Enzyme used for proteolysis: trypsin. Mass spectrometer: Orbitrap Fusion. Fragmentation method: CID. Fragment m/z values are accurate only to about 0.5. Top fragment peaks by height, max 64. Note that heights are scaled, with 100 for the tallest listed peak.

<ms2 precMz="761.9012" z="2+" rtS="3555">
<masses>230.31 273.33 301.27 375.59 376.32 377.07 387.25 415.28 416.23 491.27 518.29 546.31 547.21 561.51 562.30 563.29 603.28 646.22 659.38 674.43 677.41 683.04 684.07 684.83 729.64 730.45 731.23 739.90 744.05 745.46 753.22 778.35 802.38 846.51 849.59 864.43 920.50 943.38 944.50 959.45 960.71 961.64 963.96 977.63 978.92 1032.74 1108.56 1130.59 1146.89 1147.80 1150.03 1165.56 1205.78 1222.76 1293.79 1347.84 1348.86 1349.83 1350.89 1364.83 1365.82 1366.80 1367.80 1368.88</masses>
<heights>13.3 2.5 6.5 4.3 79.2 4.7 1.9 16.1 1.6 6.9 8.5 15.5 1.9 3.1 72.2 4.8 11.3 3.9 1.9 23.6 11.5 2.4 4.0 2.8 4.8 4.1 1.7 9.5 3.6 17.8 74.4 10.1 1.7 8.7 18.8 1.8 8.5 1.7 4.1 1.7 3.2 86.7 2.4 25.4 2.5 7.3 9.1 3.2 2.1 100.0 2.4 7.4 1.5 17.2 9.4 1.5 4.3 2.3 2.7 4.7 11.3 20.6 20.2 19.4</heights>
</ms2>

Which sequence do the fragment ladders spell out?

The precursor at m/z 761.9012 with charge 2+ has a neutral mass of 1521.788 Da.

Start at 19.018 (water plus a proton) and follow the y series from the C-terminus:
y1 376.32: +357.30 = K(+229.16)
y2 491.27: +114.95 = D
y3 562.30: +71.03 = A
y4 677.41: +115.11 = D
y5 778.35: +100.94 = T
y6 849.59: +71.24 = A
y7 920.50: +70.91 = A
y8 977.63: +57.13 = G
y9 1108.56: +130.93 = M
y10 1222.76: +114.20 = N
Delta mass, final y ion to intact peptide (MH+): 300.04 = A with the terminal +229.16

b series from the N-terminal end, starting value H+ (1.007):
b1 301.27: +300.26 = A with the terminal +229.16
b2 415.28: +114.01 = N
b3 546.31: +131.03 = M
b4 603.28: +56.97 = G
b5 674.43: +71.15 = A
b6 745.46: +71.03 = A
b7 846.51: +101.05 = T
b8 961.64: +115.13 = D
b9 1032.74: +71.10 = A
b10 1147.80: +115.06 = D
Delta (MH+ - H2O - last b): 356.98 = K(+229.16)

The matching sequence is [TMT6plex]-ANMGAATDADK[TMT6plex], which has a calculated mass of 1521.786 Da.

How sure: 99%
Fragment matches:
b10: 1147.80
b8: 961.64
y1: 376.32
prec-H2O++: 753.22
y3: 562.30
y8: 977.63
b5: 674.43
y6: 849.59
b6: 745.46
y10: 1222.76
b2: 415.28
b3: 546.31
y4: 677.41
b4: 603.28
y5: 778.35
y9: 1108.56
b7: 846.51
a3: 518.29
y7: 920.50
b9: 1032.74
y2: 491.27
b1: 301.27
y3 13C: 563.29
b8-NH3: 944.50
b10-NH3: 1130.59
a1: 273.33
b3 13C: 547.21
b2 13C: 416.23